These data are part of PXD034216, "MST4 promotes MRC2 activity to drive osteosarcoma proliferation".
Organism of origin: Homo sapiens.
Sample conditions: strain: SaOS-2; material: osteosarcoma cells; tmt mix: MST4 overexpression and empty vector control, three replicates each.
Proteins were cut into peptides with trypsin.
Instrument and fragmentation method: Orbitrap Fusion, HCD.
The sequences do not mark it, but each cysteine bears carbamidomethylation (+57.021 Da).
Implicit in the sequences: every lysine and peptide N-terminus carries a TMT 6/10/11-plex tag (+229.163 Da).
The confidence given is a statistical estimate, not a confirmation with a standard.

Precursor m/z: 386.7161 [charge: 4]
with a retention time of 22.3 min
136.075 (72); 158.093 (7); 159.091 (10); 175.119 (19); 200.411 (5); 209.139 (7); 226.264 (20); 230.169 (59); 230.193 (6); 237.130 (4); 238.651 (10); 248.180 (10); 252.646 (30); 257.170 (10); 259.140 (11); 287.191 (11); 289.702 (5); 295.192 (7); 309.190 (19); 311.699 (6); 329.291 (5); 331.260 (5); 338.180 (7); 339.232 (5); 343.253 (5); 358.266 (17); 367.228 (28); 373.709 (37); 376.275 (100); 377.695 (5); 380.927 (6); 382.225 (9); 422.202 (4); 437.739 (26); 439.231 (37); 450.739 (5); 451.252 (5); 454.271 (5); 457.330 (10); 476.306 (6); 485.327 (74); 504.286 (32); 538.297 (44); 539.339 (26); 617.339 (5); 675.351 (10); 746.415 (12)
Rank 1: HHLEQMYK (0.99)
Elemental formula: C64[13C]8H112N16[15N]2O17S
Error: -1.9 ppm
Protein: Transmembrane protein 201 (TMEM201, Q5SNT2)
Residues: 155-162
Organism: Homo sapiens
Measured neutral mass: 1542.835 Da
Matched peaks:
  376.275 y1
  136.075 Imm-Y
  230.169 tag ion
  373.709 b4^2+
  504.286 b2
  252.646 b2^2+
  367.228 b1
  539.339 y2
  437.739 b5^2+
  309.190 b3^2+
  358.266 y1-H2O
  746.415 b4
  339.232 a1